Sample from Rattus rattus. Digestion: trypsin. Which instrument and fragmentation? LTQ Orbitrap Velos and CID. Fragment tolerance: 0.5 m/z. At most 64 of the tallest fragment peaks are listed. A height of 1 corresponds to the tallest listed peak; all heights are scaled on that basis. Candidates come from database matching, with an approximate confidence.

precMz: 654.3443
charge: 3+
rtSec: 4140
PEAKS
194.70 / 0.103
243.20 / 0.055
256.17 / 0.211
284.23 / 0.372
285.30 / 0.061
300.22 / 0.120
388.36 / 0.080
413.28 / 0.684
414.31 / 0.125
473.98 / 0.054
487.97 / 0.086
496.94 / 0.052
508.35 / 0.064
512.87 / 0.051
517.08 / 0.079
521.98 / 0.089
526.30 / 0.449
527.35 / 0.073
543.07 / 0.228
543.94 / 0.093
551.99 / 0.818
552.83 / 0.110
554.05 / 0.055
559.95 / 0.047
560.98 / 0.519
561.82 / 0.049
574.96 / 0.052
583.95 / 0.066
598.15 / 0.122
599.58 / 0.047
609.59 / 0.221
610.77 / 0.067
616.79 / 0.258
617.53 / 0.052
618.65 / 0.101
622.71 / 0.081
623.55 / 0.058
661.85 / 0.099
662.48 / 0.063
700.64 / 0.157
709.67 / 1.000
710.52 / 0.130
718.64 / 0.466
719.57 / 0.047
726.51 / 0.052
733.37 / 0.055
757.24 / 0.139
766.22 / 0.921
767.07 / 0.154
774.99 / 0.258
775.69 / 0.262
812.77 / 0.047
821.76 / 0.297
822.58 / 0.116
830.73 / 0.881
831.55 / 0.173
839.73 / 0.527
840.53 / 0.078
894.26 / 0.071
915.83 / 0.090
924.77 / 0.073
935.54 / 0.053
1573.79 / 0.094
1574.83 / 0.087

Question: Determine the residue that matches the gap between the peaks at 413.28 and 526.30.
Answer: The observed gap, 113.02, agrees with the residue mass of leucine or isoleucine (L/I), 113.08.

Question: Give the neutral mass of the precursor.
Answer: It comes to 1960.011 Da, via (m/z − 1.00728) × 3.

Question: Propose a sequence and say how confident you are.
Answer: [+42.0106]-AGLELLSDQGYRIDGRR (0.99)

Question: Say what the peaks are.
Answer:
y3++	194.70
a3	256.17
b3	284.23
y3	388.36
b4	413.28
b4 13C	414.31
y8-H2O++	487.97
y8++	496.94
b5-H2O	508.35
y13+++	517.08
b5	526.30
b5 13C	527.35
y9-H2O++	551.99
y9++	560.98
y10-H2O++	609.59
y16+++	616.79
y10++	618.65
y11++	661.85
y12-H2O++	709.67
y12++	718.64
b7	726.51
y13-H2O++	766.22
y13++	774.99
y14-H2O++	830.73
y14++	839.73
b16++	894.26
y16-H2O++	915.83
y16++	924.77
y7	935.54
b14	1573.79
b14 13C	1574.83

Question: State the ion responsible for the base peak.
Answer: The peak at m/z 709.67 is the ion y12-H2O++, which here means the last 12 residues (LSDQGYRIDGRR), charge 2+ after loss of water.

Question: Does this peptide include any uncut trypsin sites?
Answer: Missed sites: 2, after R12 and R16.